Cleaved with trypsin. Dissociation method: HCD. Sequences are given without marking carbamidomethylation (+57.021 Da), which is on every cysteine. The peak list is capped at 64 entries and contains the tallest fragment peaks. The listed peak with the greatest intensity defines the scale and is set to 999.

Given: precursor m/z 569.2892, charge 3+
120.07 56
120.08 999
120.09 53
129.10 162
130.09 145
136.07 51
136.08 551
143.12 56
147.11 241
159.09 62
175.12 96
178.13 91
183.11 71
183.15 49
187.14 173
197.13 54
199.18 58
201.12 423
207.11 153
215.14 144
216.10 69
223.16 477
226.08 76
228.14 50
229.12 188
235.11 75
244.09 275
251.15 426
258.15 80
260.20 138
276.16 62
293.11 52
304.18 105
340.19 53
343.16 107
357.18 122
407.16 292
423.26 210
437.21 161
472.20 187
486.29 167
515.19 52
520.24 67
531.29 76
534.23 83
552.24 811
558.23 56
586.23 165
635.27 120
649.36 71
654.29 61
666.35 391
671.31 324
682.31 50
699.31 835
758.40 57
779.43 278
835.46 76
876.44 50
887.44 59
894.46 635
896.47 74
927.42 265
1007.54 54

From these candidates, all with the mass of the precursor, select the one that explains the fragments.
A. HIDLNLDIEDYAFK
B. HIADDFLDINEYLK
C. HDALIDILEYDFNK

B
In terms of matched b and y ions, the counts are 4 for A, 12 for B and 2 for C.

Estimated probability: 0.99
Peak labels:
147.11,y1
260.20,y2
423.26,y3
666.35,y5
779.43,y6
894.46,y7
1007.54,y8
251.15,b2
437.21,b4
552.24,b5
699.31,b6
927.42,b8
129.10,y1-18
130.09,y1-17
876.44,y7-18
304.18,b3-18
534.23,b5-18
223.16,a2
671.31,a6
201.12,int(LD-28)
216.10,int(NE-28)
226.08,int(NE-18)
228.14,int(IN)
229.12,int(LD)
244.09,int(NE)
293.11,int(EY)
343.16,int(DIN)
357.18,int(INE)
407.16,int(NEY)
472.20,int(DINE)
520.24,int(INEY)
120.08,imm. F
136.08,imm. Y